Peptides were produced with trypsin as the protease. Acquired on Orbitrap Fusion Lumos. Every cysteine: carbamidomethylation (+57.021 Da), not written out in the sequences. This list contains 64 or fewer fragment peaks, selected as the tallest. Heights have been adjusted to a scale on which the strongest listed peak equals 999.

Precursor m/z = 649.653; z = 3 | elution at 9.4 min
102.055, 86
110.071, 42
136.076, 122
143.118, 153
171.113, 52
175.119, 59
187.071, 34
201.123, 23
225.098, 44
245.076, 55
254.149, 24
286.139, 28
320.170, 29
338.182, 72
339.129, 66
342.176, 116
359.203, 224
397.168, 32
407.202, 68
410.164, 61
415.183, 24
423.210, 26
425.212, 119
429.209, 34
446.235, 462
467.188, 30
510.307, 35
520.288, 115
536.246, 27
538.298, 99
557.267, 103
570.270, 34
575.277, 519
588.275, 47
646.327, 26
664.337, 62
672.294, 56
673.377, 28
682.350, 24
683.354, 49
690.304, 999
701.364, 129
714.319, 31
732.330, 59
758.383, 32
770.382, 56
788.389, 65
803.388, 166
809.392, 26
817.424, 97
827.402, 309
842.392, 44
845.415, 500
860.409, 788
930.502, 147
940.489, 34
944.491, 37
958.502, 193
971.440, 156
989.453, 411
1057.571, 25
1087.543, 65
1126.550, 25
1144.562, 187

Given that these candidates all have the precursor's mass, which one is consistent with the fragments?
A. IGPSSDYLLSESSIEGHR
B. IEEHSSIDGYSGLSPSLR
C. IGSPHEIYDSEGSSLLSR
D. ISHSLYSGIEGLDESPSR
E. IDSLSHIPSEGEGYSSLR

D.

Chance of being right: 99%
Fragment annotation: 690.304 (y6), 860.409 (y8), 575.277 (y5), 845.415 (b8), 446.235 (y4), 989.453 (y9), 827.402 (b8-H2O), 359.203 (y3), 958.502 (b9), 1144.562 (b11), 803.388 (y7), 971.440 (y9-H2O), 143.118 (int. GI-CO), 930.502 (a9), 701.364 (b6), 136.076 (imm(Y)), 425.212 (b4), 342.176 (y3-NH3), 520.288 (b5-H2O), 557.267 (y5-H2O), 538.298 (b5), 817.424 (a8), 102.055 (imm(E)), 338.182 (b3), 407.202 (b4-H2O), 1087.543 (b10), 788.389 (b7), 175.119 (y1), 770.382 (b7-H2O), 672.294 (y6-H2O), 245.076 (int. DE), 171.113 (int. GI), 683.354 (b6-H2O), 225.098 (int. SH), 842.392 (y8-H2O), 110.071 (imm(H)), 429.209 (y4-NH3), 187.071 (int. EG), 940.489 (b9-H2O), 320.170 (b3-H2O), 286.139 (int. GLD), 423.210 (b8++), 1126.550 (b11-H2O), 415.183 (int. EGLD), 201.123 (b2)